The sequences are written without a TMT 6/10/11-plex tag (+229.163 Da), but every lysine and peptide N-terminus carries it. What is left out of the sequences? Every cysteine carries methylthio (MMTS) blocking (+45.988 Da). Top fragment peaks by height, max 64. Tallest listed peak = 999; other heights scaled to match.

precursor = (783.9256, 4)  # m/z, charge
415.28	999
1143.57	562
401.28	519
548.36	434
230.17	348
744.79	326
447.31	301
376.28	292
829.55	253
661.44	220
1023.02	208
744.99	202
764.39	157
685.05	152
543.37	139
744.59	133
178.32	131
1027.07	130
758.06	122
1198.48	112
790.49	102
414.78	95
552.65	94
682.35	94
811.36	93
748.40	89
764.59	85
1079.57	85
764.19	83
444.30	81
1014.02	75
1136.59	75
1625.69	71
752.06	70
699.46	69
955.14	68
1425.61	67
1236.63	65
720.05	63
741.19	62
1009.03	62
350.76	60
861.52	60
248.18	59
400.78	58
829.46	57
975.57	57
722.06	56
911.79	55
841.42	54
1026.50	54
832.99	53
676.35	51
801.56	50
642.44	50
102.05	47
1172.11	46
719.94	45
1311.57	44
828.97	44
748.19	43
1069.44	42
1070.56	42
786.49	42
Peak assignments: 415.28 b(3)²⁺, 1143.57 y(18)-H2O²⁺, 548.36 y(3), 230.17 intact tag, 447.31 y(2), 376.28 y(1), 829.55 b(3), 661.44 y(4), 1023.02 b(13)²⁺, 758.06 b(15)³⁺, 790.49 y(5), 682.35 b(13)³⁺, 1079.57 b(14)²⁺, 1014.02 b(13)-H2O²⁺, 1136.59 b(15)²⁺, 1236.63 b(17)²⁺, 720.05 b(14)³⁺, 350.76 b(2)²⁺, 861.52 y(6), 829.46 b(10)²⁺, 975.57 y(7), 801.56 a(3), 102.05 E immonium, 1172.11 b(16)²⁺, 1070.56 b(14)-H2O²⁺
Assignment: IKEVT[+27.9949]ERAEDEEEINAELTAK
Assignment confidence: more likely than not, 80%
Other contenders: none of these, less likely, 20%

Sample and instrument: The sample is from Mus musculus. Recorded for this sample: strain: C57BL/6J; material: quadriceps muscle; extract: TiO2 phosphopeptide enrichment (acetyl-lysine flow-through); sex: female; mixed groups: young, aged, aged + Corylin, pooled reference. Protease used: trypsin. Spectra from Orbitrap Fusion Lumos.